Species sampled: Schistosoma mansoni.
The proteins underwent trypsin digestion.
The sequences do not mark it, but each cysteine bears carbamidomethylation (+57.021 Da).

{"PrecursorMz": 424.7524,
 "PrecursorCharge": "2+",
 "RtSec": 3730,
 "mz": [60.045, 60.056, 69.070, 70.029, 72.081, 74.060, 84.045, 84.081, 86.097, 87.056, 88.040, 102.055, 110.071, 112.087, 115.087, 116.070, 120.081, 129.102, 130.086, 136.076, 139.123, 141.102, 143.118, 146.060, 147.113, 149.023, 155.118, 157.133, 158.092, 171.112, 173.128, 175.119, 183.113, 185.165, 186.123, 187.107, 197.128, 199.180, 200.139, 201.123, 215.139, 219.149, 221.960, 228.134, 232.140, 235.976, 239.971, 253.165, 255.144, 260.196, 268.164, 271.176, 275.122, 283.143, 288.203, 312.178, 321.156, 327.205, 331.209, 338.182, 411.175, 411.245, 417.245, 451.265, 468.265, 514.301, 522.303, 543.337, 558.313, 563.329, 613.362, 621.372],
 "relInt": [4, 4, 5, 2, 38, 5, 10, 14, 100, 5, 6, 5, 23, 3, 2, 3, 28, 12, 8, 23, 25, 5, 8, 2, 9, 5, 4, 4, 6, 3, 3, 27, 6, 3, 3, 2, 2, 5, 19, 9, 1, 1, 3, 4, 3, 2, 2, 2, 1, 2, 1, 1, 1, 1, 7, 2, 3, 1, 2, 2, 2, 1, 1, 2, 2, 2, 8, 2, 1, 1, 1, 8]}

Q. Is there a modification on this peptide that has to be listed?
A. No, none to report.

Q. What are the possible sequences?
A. NLVALYR (prob. 0.95)

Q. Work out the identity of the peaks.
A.
72.081  imm V
86.097  imm L/I
87.056  a1
112.087  imm R-NH3
136.076  imm Y
143.118  int(VA-CO)
158.092  y1-NH3
171.112  int(VA)
175.119  y1
200.139  a2
228.134  b2
321.156  y2-NH3
327.205  b3
338.182  y2
451.265  y3
522.303  y4
621.372  y5

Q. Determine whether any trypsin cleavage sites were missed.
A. Zero missed sites.

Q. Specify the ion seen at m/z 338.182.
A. m/z 338.182 is y2: the last 2 residues (YR), charge 1+.

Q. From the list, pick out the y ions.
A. y1, y2, y3, y4 and y5.

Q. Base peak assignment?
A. Ion: imm L/I. m/z: 86.097. Corresponds to the immonium ion of leucine or isoleucine.